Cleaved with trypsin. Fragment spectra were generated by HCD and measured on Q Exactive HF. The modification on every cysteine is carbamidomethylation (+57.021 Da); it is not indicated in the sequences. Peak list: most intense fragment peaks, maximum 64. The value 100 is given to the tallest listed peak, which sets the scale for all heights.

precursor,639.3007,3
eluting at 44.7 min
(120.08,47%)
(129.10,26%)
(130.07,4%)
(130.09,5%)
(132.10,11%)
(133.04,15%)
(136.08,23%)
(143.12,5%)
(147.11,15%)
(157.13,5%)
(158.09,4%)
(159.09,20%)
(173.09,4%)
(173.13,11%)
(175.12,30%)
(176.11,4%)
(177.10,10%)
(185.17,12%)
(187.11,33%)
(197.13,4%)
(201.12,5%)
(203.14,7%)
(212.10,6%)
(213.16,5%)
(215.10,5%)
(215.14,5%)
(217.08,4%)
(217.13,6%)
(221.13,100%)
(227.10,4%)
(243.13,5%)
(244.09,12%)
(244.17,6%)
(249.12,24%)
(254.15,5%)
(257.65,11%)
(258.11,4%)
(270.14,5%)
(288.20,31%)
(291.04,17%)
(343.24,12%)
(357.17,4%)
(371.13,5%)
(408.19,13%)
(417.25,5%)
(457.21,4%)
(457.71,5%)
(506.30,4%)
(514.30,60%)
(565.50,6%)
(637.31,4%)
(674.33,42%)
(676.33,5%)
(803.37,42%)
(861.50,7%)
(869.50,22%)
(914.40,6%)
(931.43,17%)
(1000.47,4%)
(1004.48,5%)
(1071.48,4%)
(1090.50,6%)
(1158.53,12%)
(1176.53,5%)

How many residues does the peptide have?
Length: 17 residues.

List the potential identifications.
TFSSLGFSGTQECPELR
Probability: 0.99

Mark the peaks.
imm. F 120.08
imm. C(cam) 133.04
y1-17 158.09
int(SL-28) 173.13
y1 175.12
int(SL) 201.12
int(EL-28) 215.14
a2 221.13
int(PE) 227.10
int(EL) 243.13
b2 249.12
y4(2+) 257.65
int(QE) 258.11
y2 288.20
y3 417.25
y7-18(2+) 457.21
y4 514.30
y5 674.33
y6 803.37
y7-17 914.40
y7 931.43
y9-18 1071.48
y10-18 1158.53
y10 1176.53